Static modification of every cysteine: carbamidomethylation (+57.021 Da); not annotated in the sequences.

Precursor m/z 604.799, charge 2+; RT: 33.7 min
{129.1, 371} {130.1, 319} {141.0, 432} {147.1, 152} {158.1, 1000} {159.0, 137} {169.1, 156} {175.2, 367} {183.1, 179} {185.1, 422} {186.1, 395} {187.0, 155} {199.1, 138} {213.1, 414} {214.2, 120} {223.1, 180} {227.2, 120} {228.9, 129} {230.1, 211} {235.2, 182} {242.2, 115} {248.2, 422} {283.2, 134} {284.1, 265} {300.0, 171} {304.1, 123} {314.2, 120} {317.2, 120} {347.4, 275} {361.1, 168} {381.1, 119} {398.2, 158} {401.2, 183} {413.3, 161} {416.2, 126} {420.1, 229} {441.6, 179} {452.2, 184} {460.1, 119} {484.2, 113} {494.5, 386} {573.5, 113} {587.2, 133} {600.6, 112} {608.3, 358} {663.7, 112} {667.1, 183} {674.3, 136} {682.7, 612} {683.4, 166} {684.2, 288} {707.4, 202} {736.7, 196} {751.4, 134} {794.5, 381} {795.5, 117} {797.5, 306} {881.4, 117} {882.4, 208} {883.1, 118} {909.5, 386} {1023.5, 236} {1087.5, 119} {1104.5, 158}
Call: NANDSVNFVTK [0.99]
Formula: C51H81N15O19
Monoisotopic mass: 1207.5833 Da
Bond coverage: 9 of 10
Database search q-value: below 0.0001
From protein: Secreted protein (MSMEG_3493, A0QY09)
Location: 64-74
Protein's organism: Mycolicibacterium smegmatis
Interpreted peaks:
ion	m/z
y_1-H2O	129.1
y_1	147.1
a_2	158.1
b_2-NH3	169.1
y_2	248.2
b_3-NH3	283.2
y_3	347.4
b_4-NH3	398.2
b_5-H2O	484.2
y_4	494.5
y_5	608.3
y_6	707.4
y_7	794.5
y_7 isotope	795.5
y_8	909.5
y_9	1023.5

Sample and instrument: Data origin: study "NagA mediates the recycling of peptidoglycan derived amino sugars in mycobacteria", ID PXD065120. The specimen is from Mycolicibacterium smegmatis. The digest was prepared with trypsin. The mass spectrometer was Orbitrap Fusion. Fragment m/z values are accurate only to about 0.5.